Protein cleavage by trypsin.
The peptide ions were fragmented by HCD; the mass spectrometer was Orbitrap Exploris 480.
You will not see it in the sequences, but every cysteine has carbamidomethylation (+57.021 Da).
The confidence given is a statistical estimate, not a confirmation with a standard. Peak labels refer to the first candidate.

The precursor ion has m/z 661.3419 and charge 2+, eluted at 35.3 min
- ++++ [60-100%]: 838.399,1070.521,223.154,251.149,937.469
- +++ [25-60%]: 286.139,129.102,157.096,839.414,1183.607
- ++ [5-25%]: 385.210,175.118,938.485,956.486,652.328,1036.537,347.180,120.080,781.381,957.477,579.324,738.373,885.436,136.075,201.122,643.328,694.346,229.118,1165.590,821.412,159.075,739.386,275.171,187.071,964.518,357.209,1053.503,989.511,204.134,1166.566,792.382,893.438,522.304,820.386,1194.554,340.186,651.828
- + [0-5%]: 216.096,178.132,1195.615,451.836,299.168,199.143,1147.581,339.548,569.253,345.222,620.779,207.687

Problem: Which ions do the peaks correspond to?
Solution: a2 129.102, imm Y 136.075, b2 157.096, y1 175.118, int VV 199.143, int VE-CO 201.122, int VE 229.118, b3 286.139, y3 345.222, a4 357.209, b4 385.210, y5 579.324, prec-H2O^2 652.328, y6 694.346, y7 781.381, y8-H2O 820.386, y8 838.399, y9 937.469, y10 1036.537, y11 1165.590

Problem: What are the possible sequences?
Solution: GVEVVGSDYAGIR
Probability correct: 0.99

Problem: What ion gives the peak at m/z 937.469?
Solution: For m/z 937.469, the assignment is y9: the last 9 residues (VGSDYAGIR), charge 1+.